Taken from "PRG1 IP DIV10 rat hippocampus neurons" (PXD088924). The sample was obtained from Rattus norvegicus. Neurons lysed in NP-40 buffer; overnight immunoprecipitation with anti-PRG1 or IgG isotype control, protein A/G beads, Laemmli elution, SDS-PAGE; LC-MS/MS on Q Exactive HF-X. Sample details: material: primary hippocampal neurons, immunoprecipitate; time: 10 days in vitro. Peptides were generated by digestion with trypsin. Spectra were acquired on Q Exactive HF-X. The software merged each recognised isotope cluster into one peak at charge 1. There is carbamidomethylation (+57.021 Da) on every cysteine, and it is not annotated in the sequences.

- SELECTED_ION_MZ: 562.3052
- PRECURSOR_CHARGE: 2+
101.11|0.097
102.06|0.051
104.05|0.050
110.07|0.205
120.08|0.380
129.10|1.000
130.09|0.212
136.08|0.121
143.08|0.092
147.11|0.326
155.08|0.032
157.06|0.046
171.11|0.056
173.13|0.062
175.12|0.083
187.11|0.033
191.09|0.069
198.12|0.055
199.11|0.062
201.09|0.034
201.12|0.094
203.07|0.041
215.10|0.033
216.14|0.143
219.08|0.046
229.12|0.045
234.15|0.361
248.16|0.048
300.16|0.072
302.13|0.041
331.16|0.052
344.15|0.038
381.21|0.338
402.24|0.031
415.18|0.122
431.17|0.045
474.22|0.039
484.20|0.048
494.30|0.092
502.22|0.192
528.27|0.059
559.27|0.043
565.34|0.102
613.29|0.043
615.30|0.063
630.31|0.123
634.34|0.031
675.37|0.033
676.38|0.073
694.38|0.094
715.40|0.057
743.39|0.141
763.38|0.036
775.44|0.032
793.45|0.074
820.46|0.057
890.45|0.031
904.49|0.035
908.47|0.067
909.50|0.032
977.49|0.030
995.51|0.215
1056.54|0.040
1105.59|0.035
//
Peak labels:
101.11 a1
102.06 immonium E
120.08 immonium F
129.10 y1-H2O
130.09 y1-NH3
147.11 y1
198.12 b2-H2O
199.11 b2-NH3
201.09 internal-EA
201.12 internal-VE-CO
203.07 internal-SD
216.14 b2
229.12 internal-VE
234.15 y2
300.16 internal-VEA
331.16 b3
344.15 internal-DVE
381.21 y3
415.18 internal-DVEA
494.30 y4
559.27 b5
565.34 y5
613.29 b6-NH3
630.31 b6
676.38 y6-H2O
694.38 y6
715.40 a7
743.39 b7
775.44 y7-H2O
793.45 y7
890.45 b8
908.47 y8
977.49 b9
995.51 y9
Ranking:
#1 KSDVEAIFSK (prob. 99%)
Calculated monoisotopic mass: 1122.5921 Da; Share of listed intensity explained: 73%; Cleavages seen: 9 of 9; Species: Rattus norvegicus; Precursor neutral mass: 1122.596 Da; Stretches of unproven order: none